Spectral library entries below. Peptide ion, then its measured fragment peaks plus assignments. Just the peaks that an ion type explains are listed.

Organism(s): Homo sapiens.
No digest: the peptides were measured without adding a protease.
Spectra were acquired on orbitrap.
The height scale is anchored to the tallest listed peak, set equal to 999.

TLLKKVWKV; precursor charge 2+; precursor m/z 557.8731
84.082  230 "imm(K-NH3)"; 86.097  251 "imm(L/I)"; 118.087  21 "y_1+";
159.092  26 "imm(W)"; 187.145  999 "a_2+"; 215.140  389 "b_2+";
229.155  31 "y_2-NH3+"; 242.187  95 "internal LK"; 246.182  156 "y_2+";
257.198  44 "internal KK"; 286.155  34 "internal VW"; 315.183  100 "internal WK";
328.224  25 "b_3+"; 356.267  43 "internal KKV"; 370.282  30 "internal LKK";
394.266  30 "y_6++"; 414.252  38 "y_3-H2O+"; 432.261  75 "y_3+";
450.807  112 "y_7++"; 469.351  94 "internal LKKV"; 490.329  21 "b_8-H2O++";
499.333  230 "b_8++"; 507.351  65 "y_8++"; 531.331  51 "y_4+";
542.346  161 "internal KKVW"; 584.415  34 "b_5+"; 659.425  105 "y_5+";
665.472  59 "b_6-H2O+"; 683.484  102 "b_6+"; 787.522  151 "y_6+";
869.565  71 "b_7+"; 900.607  190 "y_7+"
Confidence in the match: 99%

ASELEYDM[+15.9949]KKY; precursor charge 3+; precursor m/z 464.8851
102.056  415 "imm(E)"; 131.082  477 "a_2+"; 136.076  999 "imm(Y)";
141.066  163 "b_2-H2O+"; 159.077  276 "b_2+"; 182.082  240 "y_1+";
310.178  189 "y_2+"; 487.718  130 "y_7-H2O++"; 496.727  133 "y_7++";
585.310  167 "y_4+"; 682.324  131 "y_5-H2O+"; 700.333  215 "y_5+";
799.402  163 "y_6-CH4SO+"; 863.406  453 "y_6+"; 992.442  232 "y_7+";
1105.514  361 "y_8+"
Confidence in the match: 99%

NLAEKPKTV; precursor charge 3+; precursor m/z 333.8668
70.066  136 "imm(P)"; 72.082  898 "imm(V)"; 84.082  387 "imm(K-NH3)";
86.097  773 "imm(L/I)"; 87.056  343 "a_1+"; 118.087  241 "y_1+";
200.140  678 "a_2+"; 201.123  116 "y_2-H2O+"; 219.135  144 "y_2+";
222.645  120 "y_4++"; 278.177  93 "y_5-NH3++"; 286.694  98 "y_5++";
327.203  149 "internal PKT"; 342.210  368 "y_6-H2O++"; 347.230  100 "y_3+";
351.214  112 "y_6++"; 377.728  77 "y_7-H2O++"; 426.273  153 "y_4-H2O+";
444.283  668 "y_4+"; 572.379  265 "y_5+"; 772.458  999 "y_7+"
Confidence in the match: 99%